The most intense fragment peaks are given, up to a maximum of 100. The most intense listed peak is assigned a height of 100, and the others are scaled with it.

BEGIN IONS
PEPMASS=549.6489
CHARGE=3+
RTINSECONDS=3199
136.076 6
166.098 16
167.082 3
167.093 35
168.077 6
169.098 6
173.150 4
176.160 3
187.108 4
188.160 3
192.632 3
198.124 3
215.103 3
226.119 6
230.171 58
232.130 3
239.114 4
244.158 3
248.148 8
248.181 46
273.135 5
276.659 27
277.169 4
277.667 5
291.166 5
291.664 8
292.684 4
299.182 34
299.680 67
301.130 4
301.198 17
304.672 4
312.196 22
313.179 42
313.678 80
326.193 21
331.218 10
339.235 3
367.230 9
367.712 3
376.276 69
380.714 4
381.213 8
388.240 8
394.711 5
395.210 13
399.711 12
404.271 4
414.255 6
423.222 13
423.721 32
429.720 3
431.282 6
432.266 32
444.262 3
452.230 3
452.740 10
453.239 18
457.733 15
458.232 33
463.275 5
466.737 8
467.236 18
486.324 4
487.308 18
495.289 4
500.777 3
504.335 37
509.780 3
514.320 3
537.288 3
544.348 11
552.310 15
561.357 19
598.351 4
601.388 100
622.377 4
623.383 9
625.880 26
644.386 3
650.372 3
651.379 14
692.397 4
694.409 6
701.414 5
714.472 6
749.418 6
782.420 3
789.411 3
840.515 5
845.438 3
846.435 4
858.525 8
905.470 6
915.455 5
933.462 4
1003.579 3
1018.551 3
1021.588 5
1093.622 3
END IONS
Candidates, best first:
- [TMT6plex]-TTH[Carbamidomethyl]YGSLPQK[TMT6plex] (0.90)
Modifications: a TMT 6/10/11-plex tag on the N-terminus, carbamidomethylation on H3 and a TMT 6/10/11-plex tag on K10; Formula: C68[13C]8H121N17[15N]2O21; Matched intensity: 47%; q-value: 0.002; Measured neutral mass: 1645.925 Da
Peak identities:
immonium Y: 136.076
internal PQ-CO: 198.124
internal PQ: 226.119
tag ion: 230.171
y2-NH3(2+): 244.158
y3-NH3(2+): 292.684
y3(2+): 301.198
b3-H2O(2+): 304.672
b3(2+): 313.678
b1: 331.218
y1: 376.276
b4(2+): 395.210
a2: 404.271
b2-H2O: 414.255
b5(2+): 423.721
b2: 432.266
b6-H2O(2+): 458.232
b6(2+): 467.236
y2-H2O: 486.324
y2-NH3: 487.308
y2: 504.335
a3: 598.351
y3: 601.388
y4: 714.472
b4: 789.411
y6-H2O: 840.515
b5: 846.435
y6: 858.525
a6: 905.470
b6-H2O: 915.455
b6: 933.462
y7-H2O: 1003.579
y7: 1021.588

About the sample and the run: The biological material was derived from Mus musculus. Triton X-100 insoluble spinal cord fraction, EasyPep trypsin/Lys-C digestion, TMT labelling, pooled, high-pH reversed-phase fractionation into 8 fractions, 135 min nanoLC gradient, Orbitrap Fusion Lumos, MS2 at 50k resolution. Sample details: material: spinal cord, Triton X-100 insoluble fraction; extract: 0.5% Triton X-100 insoluble fraction. The enzyme used for digestion was trypsin. For these measurements the instrument was Orbitrap Fusion Lumos.